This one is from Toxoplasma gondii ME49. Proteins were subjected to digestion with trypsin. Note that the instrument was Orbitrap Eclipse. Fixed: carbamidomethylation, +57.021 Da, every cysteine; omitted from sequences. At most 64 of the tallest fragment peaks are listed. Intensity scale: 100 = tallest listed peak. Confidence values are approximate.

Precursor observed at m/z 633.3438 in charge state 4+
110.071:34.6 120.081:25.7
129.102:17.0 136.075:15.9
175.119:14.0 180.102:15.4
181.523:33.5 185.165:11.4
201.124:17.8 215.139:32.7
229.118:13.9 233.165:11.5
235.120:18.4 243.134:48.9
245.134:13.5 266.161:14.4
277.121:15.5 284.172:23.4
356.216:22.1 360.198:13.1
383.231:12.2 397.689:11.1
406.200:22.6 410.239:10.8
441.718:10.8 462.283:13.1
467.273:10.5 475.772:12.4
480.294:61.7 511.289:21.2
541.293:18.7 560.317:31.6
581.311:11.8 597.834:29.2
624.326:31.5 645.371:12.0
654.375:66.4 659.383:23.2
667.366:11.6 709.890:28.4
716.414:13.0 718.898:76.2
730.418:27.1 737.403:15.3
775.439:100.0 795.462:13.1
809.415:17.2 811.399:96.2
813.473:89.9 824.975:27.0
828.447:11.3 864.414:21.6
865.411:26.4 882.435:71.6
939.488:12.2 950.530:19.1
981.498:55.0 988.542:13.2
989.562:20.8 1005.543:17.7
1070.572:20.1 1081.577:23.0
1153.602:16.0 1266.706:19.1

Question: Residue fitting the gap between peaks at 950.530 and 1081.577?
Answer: The peaks are 131.047 apart, matching methionine (M) with residue mass 131.040.

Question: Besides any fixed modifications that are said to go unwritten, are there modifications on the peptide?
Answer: None.

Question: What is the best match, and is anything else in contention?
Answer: TPLAQANDAVLELIMHPHVPVHK
Certainty: fairly high

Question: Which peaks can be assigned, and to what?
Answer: immonium H 110.071; y1-H2O 129.102; LE-CO internal 215.139; HP internal 235.120; LE internal 243.134; IM internal 245.134; y2-H2O 266.161; y2 284.172; LEL internal 356.216; b4 383.231; PLAQ internal 410.239; y4-H2O 462.283; y8^2 475.772; y4 480.294; b5 511.289; y9^2 541.293; y10^2 597.834; y11^2 654.375; PHVPVH internal 667.366; y12-H2O^2 709.890; y12^2 718.898; y13^2 775.439; b8 811.399; y7 813.473; y14^2 824.975; b9-NH3 865.411; b9 882.435; y8 950.530; b10 981.498; y9 1081.577

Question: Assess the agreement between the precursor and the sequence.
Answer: Using the theoretical m/z of 633.3454, one obtains an error of -2.6 ppm.

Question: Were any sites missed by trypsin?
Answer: None were missed.

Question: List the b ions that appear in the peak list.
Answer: b4, b5, b8, b9 and b10.

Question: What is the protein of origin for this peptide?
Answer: Rhoptry metalloprotease toxolysin TLN1 (TLN1, S8G9G0), residues 853 to 875.